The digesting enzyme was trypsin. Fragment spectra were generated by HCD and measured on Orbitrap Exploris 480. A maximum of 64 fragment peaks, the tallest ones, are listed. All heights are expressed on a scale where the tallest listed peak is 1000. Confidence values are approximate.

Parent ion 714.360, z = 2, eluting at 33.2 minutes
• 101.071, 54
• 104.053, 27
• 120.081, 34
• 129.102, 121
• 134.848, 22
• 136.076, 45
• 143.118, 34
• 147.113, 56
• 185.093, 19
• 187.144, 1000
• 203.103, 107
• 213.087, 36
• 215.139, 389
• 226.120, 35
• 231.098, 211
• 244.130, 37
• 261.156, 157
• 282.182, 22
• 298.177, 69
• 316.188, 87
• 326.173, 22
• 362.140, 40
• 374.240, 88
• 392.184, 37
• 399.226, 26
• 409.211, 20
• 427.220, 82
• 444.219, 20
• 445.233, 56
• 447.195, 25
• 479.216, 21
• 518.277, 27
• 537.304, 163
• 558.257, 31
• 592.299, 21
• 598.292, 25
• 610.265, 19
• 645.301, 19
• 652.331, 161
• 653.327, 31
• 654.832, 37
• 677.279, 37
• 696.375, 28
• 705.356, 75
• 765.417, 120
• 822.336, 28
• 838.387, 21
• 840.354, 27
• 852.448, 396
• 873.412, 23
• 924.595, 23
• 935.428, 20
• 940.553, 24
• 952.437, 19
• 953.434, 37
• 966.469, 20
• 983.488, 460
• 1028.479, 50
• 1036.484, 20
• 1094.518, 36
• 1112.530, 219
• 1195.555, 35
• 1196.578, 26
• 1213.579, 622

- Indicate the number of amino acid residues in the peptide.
  Its length is 12 residues.

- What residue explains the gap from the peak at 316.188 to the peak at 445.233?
  The gap equals 129.045 and corresponds to glutamate (E), which has a residue mass of 129.043.

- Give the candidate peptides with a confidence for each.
  TLTEMSLDYLNK (99%)

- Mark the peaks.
  147.113 [y1], 261.156 [y2], 374.240 [y3], 537.304 [y4], 652.331 [y5], 765.417 [y6], 852.448 [y7], 983.488 [y8], 1112.530 [y9], 1213.579 [y10], 215.139 [b2], 316.188 [b3], 445.233 [b4], 129.102 [y1-H2O], 244.130 [y2-NH3], 966.469 [y8-NH3], 1094.518 [y9-H2O], 598.292 [y10-H2O^2], 654.832 [y11-H2O^2], 298.177 [b3-H2O], 427.220 [b4-H2O], 558.257 [b5-H2O], 873.412 [b8-H2O], 187.144 [a2], 705.356 [p-H2O^2], 203.103 [internal-TE-CO], 213.087 [internal-TE-H2O], 231.098 [internal-TE], 362.140 [internal-TEM], 392.184 [internal-LDY], 447.195 [internal-MSLD], 479.216 [internal-SLDY], 104.053 [imm M], 136.076 [imm Y]

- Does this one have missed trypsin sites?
  Missed cleavages: none.